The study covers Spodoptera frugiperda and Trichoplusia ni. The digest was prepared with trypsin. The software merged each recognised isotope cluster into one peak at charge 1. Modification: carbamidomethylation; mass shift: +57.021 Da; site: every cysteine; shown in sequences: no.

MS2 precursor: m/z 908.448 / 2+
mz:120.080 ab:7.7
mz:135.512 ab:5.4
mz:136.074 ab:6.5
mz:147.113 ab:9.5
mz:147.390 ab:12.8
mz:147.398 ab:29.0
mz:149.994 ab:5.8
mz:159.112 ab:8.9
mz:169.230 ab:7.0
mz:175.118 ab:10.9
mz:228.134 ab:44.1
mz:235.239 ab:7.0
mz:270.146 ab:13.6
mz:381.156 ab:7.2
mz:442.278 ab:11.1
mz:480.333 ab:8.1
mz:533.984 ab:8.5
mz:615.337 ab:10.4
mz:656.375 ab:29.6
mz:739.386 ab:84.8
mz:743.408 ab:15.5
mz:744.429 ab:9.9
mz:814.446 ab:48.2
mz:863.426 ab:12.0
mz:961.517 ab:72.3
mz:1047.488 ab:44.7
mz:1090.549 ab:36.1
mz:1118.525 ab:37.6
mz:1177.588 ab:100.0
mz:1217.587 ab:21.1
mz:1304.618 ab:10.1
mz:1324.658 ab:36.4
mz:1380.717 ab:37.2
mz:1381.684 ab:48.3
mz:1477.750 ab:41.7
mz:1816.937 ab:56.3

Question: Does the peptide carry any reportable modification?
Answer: No modification to report.

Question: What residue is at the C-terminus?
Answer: Residue: arginine (R).

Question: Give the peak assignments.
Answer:
175.118 → y1
656.375 → y6
743.408 → y7
814.446 → y8
961.517 → y9
1090.549 → y10
1177.588 → y11
1324.658 → y12
1381.684 → y13
270.146 → b3-H2O
159.112 → a2
120.080 → F immonium

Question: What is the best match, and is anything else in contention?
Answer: VSTFGFSEFASPEAALR [high]

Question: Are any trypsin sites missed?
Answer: No.